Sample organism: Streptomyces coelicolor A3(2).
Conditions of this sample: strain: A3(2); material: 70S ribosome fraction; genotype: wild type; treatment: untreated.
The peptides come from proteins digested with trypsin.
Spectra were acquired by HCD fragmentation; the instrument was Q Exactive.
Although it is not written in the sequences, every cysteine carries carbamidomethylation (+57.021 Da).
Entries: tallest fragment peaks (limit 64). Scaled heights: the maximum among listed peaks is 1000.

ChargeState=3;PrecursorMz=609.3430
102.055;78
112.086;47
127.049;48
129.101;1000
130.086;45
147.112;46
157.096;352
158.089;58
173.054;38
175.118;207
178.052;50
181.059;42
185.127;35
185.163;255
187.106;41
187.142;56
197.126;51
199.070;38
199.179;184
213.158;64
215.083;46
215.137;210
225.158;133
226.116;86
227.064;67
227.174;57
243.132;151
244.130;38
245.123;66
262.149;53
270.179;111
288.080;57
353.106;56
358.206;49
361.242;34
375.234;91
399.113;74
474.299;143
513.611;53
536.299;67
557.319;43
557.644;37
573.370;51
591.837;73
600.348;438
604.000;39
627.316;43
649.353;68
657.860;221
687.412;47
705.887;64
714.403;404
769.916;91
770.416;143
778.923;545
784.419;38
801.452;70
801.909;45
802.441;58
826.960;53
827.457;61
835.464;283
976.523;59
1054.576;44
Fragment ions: {"175.118": "y1", "262.149": "y2", "375.234": "y3", "474.299": "y4", "573.370": "y5", "687.412": "y6", "801.452": "y7", "536.299": "y9^2", "600.348": "y10^2", "657.860": "y11^2", "714.403": "y12^2", "778.923": "y13^2", "835.464": "y14^2", "157.096": "b1", "270.179": "b2", "158.089": "y1-NH3", "245.123": "y2-NH3", "358.206": "y3-NH3", "784.419": "y7-NH3", "1054.576": "y9-NH3", "591.837": "y10-NH3^2", "649.353": "y11-NH3^2", "705.887": "y12-NH3^2", "769.916": "y13-H2O^2", "770.416": "y13-NH3^2", "129.101": "a1", "185.163": "int(VL-CO)", "213.158": "int(VL)", "215.137": "int(IE-CO)", "243.132": "int(IE)", "102.055": "imm E", "112.086": "imm R-NH3"}
Proposed peptide: [Carbamyl]-IIELDKNRNNVVLSR
Certainty: high
Modifications: carbamylation on the N-terminus
Chemical formula: C77H136N26O25
Monoisotopic mass: 1825.0170 Da
Matched intensity: 75%
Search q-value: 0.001
Protein: Small ribosomal subunit protein bS1 (rpsA, Q9S2K5)
Taxon: Streptomyces coelicolor
Measured neutral mass: 1825.007 Da
Stretches of unproven order: N7-R8